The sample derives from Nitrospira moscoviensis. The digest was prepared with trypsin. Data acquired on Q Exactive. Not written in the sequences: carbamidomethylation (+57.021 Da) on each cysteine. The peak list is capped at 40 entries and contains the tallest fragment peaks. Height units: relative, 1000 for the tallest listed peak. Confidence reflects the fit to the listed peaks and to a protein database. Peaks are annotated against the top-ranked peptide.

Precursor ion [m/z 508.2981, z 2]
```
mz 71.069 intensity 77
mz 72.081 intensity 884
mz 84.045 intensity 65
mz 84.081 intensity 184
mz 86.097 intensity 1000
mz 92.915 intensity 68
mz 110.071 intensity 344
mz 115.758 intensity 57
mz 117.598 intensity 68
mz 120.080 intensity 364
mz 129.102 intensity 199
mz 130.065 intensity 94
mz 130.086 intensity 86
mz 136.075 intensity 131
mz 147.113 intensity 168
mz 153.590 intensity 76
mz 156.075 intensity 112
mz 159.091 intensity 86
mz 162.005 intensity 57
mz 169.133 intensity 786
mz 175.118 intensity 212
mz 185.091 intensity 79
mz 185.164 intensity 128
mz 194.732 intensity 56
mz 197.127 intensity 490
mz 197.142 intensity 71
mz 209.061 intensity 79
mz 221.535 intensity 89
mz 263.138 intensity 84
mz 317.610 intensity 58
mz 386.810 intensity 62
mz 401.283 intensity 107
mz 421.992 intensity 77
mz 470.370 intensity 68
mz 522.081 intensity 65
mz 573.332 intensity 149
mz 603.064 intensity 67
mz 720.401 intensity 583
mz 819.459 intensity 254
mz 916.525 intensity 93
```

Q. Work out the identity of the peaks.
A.
* 175.118 = y1
* 401.283 = y3
* 573.332 = y5
* 720.401 = y6
* 819.459 = y7
* 916.525 = y8
* 197.127 = b2
* 169.133 = a2
* 72.081 = immonium V
* 86.097 = immonium L/I
* 120.080 = immonium F

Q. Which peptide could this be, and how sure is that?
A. VPVFGDLIR [99%]